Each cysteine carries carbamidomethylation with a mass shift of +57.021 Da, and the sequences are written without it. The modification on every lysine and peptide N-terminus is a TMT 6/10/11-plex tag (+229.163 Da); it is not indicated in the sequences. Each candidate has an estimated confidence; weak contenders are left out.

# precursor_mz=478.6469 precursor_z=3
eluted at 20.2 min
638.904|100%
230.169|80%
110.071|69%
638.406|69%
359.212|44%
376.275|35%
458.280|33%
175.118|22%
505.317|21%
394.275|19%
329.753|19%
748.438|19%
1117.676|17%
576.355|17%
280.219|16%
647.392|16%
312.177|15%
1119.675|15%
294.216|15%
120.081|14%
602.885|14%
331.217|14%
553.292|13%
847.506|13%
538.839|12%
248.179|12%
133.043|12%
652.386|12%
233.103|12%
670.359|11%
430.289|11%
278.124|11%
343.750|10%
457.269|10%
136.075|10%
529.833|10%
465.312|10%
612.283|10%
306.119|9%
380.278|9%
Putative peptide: KVTAAEK (confidence 0.99)
Mods: only the fixed ones
Chemical formula: C56[13C]12H119N12[15N]3O17
Calculated monoisotopic mass: 1432.9222 Da
Error: -2.3 ppm
Intensity explained: 30%
Bonds covered: 6 of 6
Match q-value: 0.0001
Order not fixed by the main ion series: none
Fragment ions:
mz,ion
230.169,tag ion
294.216,b1^2
343.750,b2^2
376.275,y1
394.275,b3^2
465.312,b5^2
505.317,y2
529.833,b6^2
576.355,y3
647.392,y4
748.438,y5
847.506,y6

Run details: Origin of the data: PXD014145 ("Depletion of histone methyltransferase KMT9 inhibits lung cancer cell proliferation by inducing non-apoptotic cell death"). Sample from Homo sapiens. Cells lysed in RapiGest/HEPES, reduced (DTT), alkylated (iodoacetamide), two-step trypsin digestion, iST desalting, TMT-10plex labelling, high-pH reversed-phase fractionation; nanoLC C18 on Q Exactive Plus, DDA top-10. Experimental condition: strain: A549; material: cells; time: 3 days after transfection; medium: DMEM with 10% fetal calf serum; mixed conditions: siControl and siKMT9alpha knock-down, 4 replicates each. Proteins were subjected to digestion with trypsin. Note that fragmentation was by HCD.